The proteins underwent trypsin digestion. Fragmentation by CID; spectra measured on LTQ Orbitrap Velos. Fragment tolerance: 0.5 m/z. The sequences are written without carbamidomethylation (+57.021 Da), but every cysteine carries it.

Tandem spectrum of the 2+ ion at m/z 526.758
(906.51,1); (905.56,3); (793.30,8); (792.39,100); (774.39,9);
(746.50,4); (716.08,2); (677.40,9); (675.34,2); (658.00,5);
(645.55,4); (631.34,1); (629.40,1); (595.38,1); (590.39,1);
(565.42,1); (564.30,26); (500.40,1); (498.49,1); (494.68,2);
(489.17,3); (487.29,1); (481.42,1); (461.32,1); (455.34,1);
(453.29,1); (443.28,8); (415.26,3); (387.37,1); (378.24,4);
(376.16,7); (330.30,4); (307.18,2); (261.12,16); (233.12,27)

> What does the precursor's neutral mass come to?
The expression (m/z − 1.00728) × 2 evaluates to 1051.501 Da.

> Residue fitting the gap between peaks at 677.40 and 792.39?
The observed gap, 114.99, agrees with the residue mass of serine (S) with formylation, 115.03.

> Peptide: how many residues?
A total of 9 residues.

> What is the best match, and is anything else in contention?
1. FIS[+27.9949]LGEACK (confidence 0.90)

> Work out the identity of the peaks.
233.12: a2
261.12: b2
330.30: y6-18^2
376.16: b3
378.24: y3
564.30: y5
565.42: y5 isotope
677.40: y6
746.50: b7
774.39: y7-18
792.39: y7
793.30: y7 isotope
905.56: y8

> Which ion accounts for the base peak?
m/z 792.39 is assigned as y7, that is, the last 7 residues (SLGEACK), charge 1+.

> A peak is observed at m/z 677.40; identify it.
The peak at m/z 677.40 is assigned to y6, which represents the last 6 residues (LGEACK), charge 1+.